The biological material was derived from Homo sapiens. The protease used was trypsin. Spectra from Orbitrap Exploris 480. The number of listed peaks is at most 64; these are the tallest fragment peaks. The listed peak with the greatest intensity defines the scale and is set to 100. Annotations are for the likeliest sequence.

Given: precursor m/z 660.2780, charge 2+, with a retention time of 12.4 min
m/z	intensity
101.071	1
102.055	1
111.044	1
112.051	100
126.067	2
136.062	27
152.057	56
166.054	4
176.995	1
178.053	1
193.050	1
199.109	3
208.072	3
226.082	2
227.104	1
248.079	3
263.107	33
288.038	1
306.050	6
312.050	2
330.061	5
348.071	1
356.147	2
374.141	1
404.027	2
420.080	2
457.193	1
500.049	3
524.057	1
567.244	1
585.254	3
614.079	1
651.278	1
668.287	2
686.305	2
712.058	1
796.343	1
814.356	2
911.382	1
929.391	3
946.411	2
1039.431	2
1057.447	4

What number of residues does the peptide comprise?
The peptide has 11 residues.

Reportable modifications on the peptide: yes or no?
Yes. The peptide carries the following: oxidation on M11.

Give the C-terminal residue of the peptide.
Methionine, symbol M.

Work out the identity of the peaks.
263.11 -> y2, 166.05 -> y1, 1057.45 -> b9, 199.11 -> a2, 929.39 -> b8, 585.25 -> b5, 1039.43 -> b9-H2O, 356.15 -> b3, 814.36 -> b7, 686.31 -> b6, 668.29 -> b6-H2O, 457.19 -> b4, 101.07 -> imm Q, 911.38 -> b8-H2O, 374.14 -> y3-NH3, 796.34 -> b7-H2O, 567.24 -> b5-H2O, 651.28 -> prec-H2O^2+, 102.06 -> imm E, 227.10 -> b2

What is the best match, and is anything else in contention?
PEETQTQDQPM[Oxidation] (fairly high) / PEETQTQDQP[Oxidation]M (very low)
The peaks do not settle the modification site.

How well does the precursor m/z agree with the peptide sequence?
Referenced to the computed m/z of 660.2746, the error is +5.1 ppm.

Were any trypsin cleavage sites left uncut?
None.

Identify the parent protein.
Heat shock protein HSP 90-alpha A2 (HSP90AA2P, Q14568), residues 2 to 12; number of other genes with the same peptide: 1.